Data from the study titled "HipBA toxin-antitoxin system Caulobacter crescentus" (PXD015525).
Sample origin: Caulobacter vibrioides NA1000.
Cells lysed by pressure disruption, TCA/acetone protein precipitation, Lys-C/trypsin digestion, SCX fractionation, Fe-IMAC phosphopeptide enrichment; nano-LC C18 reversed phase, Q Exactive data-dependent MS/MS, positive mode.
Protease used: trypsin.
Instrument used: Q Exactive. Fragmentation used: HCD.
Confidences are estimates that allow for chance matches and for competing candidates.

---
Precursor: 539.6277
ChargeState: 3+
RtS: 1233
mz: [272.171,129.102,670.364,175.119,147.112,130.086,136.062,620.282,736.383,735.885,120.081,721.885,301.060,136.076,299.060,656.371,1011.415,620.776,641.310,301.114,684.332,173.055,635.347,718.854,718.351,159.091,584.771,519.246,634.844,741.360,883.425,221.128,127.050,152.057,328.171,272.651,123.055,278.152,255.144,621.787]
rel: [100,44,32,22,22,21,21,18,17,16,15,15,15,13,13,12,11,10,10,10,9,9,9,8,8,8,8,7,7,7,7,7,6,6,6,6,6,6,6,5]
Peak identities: y1-H2O = 129.102, b13++ = 670.364, y1 = 147.112, y1-NH3 = 130.086, b14++ isotope = 736.383, b14++ = 735.885, F immonium = 120.081, y14-H2O++ = 721.885, b12++ isotope = 635.347, b12++ = 634.844, b3 = 328.171, y2 = 278.152
First choice: RGNPFVGDRVVAAMK 90%
Modifications: none; Mass error: -0.3 ppm; Matched intensity: 36%; Bonds covered: 4 of 14; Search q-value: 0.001; Source protein: Zn-dependent hydrolase, glyoxalase II family (CCNA_01241, A0A0H3C7G9); Protein positions: 209-223; Measured neutral mass: 1615.861 Da; Order not fixed by the main ion series: R1-N3, P4-A12